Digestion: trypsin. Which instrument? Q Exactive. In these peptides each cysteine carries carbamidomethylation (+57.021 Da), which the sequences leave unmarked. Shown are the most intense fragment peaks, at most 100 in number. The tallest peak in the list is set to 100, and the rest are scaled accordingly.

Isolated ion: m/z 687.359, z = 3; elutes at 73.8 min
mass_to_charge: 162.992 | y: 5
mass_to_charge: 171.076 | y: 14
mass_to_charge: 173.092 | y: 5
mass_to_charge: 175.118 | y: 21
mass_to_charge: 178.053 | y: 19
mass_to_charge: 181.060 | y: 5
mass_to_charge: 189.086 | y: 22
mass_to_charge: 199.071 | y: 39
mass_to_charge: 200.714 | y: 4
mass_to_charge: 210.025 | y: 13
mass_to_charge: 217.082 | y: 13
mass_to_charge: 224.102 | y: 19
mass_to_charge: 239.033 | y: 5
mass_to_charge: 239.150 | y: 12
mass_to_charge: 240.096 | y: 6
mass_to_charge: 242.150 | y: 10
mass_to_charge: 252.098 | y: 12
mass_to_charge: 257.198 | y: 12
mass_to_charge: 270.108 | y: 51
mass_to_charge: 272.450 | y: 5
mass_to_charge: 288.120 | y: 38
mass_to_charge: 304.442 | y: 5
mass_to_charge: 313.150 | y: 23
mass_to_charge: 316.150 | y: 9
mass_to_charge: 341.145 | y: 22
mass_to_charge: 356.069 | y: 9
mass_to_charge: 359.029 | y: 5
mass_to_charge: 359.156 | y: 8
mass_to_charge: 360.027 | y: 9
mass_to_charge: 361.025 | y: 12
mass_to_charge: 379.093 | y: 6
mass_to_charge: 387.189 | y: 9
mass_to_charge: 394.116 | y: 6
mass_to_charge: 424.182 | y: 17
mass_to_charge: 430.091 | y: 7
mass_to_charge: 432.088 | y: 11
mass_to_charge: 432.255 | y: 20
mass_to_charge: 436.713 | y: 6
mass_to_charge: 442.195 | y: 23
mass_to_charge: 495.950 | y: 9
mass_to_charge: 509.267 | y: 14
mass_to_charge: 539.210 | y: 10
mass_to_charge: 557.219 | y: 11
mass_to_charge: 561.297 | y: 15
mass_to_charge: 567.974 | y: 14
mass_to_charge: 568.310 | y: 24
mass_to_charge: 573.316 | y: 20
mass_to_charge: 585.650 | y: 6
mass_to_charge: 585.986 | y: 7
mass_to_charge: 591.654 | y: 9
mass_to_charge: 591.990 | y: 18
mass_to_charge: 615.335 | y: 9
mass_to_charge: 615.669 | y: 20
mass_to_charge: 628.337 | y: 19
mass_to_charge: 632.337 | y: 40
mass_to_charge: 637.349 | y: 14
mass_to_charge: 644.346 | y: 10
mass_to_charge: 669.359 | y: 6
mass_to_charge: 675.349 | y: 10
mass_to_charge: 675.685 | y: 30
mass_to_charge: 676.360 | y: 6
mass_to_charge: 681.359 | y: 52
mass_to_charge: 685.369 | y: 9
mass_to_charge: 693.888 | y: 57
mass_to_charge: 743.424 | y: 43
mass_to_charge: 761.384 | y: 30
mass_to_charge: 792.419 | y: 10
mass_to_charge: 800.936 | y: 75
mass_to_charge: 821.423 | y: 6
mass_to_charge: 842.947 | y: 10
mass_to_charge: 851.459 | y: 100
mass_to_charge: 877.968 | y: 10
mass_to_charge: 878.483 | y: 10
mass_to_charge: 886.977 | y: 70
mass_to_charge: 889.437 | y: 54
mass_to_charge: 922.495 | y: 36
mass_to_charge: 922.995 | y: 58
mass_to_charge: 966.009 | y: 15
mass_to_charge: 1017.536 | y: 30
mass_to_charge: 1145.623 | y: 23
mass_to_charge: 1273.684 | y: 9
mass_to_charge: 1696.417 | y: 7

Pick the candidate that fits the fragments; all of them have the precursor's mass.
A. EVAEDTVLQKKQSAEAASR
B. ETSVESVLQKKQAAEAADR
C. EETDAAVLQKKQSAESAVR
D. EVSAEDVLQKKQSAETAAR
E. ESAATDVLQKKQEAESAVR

Answer: E
Number of matched b and y ions: 3 for A, 3 for B, 5 for C, 4 for D and 22 for E.

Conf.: 99%
Peak assignments: internal-AT at 173.092; y1 at 175.118; a2 at 189.086; b2-18 at 199.071; b2 at 217.082; internal-LQ at 242.150; internal-KK at 257.198; b3-18 at 270.108; b3 at 288.120; internal-TDV at 316.150; b4-18 at 341.145; b4 at 359.156; internal-ATDV at 387.189; y4 at 432.255; y8-17^2+ at 436.713; b5-18 at 442.195; y9^2+ at 509.267; b6-18 at 557.219; y5 at 561.297; y10^2+ at 573.316; y16^3+ at 591.654; y16^3+ M+1 at 591.990; y17^3+ at 615.335; y11-18^2+ at 628.337; y6 at 632.337; y11^2+ at 637.349; y18^3+ at 644.346; precursor-18^3+ at 681.359; y12-17^2+ at 685.369; y12^2+ at 693.888; y13^2+ at 743.424; y7 at 761.384; y14-17^2+ at 792.419; y14^2+ at 800.936; y15-17^2+ at 842.947; y15^2+ at 851.459; y16-18^2+ at 877.968; y16^2+ at 886.977; y8 at 889.437; y17^2+ at 922.495; y17^2+ M+1 at 922.995; y18^2+ at 966.009; y9 at 1017.536; y10 at 1145.623; y11 at 1273.684